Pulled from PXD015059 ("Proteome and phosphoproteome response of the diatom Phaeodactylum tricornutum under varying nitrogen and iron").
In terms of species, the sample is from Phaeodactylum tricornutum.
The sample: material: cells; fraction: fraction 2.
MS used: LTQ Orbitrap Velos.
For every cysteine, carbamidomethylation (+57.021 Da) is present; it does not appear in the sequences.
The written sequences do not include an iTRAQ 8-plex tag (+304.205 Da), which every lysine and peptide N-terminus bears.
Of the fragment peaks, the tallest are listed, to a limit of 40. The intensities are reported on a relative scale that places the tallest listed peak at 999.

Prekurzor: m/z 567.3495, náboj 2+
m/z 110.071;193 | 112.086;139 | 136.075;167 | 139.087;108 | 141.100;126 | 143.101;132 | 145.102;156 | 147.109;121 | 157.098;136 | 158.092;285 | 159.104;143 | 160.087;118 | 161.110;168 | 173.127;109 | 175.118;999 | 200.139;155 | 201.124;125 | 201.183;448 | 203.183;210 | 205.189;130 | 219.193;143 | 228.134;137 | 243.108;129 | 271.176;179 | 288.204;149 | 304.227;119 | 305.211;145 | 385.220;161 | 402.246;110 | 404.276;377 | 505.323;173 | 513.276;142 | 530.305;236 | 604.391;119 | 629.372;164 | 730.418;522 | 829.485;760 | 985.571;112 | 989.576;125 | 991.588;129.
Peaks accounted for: {"112.086": "immonium R-NH3", "158.092": "y(1)-NH3", "173.127": "TV-CO internal", "175.118": "y(1)", "200.139": "VQ-CO internal", "201.124": "TV internal", "228.134": "VQ internal", "243.108": "QN internal", "271.176": "y(2)-NH3", "288.204": "y(2)", "305.211": "tag ion", "385.220": "y(3)-NH3", "402.246": "y(3)", "404.276": "b(1)", "505.323": "b(2)", "513.276": "y(4)-NH3", "530.305": "y(4)", "604.391": "b(3)", "629.372": "y(5)", "730.418": "y(6)", "829.485": "b(5)-NH3"}
Assignment: VTVQNLR (prob. 99%)
Mods: only the fixed ones
Chemical formula: C42[13C]7H88N15[15N]O14
Precursor mass error: -2.3 ppm
Share of listed intensity explained: 64%
Residues the ladder does not order: none